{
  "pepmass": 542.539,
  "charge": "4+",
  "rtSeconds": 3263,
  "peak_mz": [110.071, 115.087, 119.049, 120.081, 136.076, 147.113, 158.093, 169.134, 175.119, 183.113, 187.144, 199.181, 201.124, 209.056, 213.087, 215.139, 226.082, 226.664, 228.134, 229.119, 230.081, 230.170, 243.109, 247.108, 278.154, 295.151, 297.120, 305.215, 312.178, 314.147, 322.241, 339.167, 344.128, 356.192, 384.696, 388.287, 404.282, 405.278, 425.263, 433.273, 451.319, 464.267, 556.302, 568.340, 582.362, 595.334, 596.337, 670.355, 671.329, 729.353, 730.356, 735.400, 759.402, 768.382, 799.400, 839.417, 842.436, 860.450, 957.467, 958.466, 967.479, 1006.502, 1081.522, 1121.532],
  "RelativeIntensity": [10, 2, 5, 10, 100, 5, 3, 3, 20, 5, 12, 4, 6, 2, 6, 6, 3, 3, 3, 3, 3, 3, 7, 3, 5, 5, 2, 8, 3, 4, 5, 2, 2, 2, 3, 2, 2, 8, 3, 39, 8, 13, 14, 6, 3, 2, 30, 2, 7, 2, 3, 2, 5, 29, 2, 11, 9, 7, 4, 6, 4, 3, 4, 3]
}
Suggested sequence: [TMTpro]-QYYTLLNQAPDMLHR (prob. 99%)
PTMs: a TMTpro tag on the N-terminus; Molecular formula: C91[13C]7H152N24[15N]2O27S; Theoretical neutral mass: 2166.1216 Da; Backbone bonds with an ion: 13 of 14; Protein: Ras GTPase-activating protein-binding protein 1 (G3BP1, Q13283); Location: 18-32; Organism: Homo sapiens; Precursor neutral mass: 2166.127 Da; Order not fixed by the main ion series: none
Fragment assignments: 175.12 (y(1)), 312.18 (y(2)), 425.26 (y(3)), 556.30 (y(4)), 671.33 (y(5)), 768.38 (y(6)), 384.70 (y(6)^2), 839.42 (y(7)), 967.48 (y(8)), 1081.52 (y(9)), 433.27 (b(1)), 596.34 (b(2)), 759.40 (b(3)), 860.45 (b(4)), 158.09 (y(1)-17), 295.15 (y(2)-17), 842.44 (b(4)-18), 405.28 (a(1)), 568.34 (a(2)), 187.14 (TL-28 internal), 213.09 (PD internal), 215.14 (TL internal), 228.13 (LN internal), 243.11 (NQ internal), 314.15 (NQA internal), 344.13 (PDM internal), 356.19 (LNQ internal), 110.07 (imm(H)), 136.08 (imm(Y)), 305.22 (intact tag)

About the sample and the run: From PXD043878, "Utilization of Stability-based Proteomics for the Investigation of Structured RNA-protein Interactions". The sample under study is from Homo sapiens. Sample details: strain: LNCaP; material: nuclear lysate. Proteolytic enzyme: trypsin. Measured on Orbitrap Exploris 480 (HCD).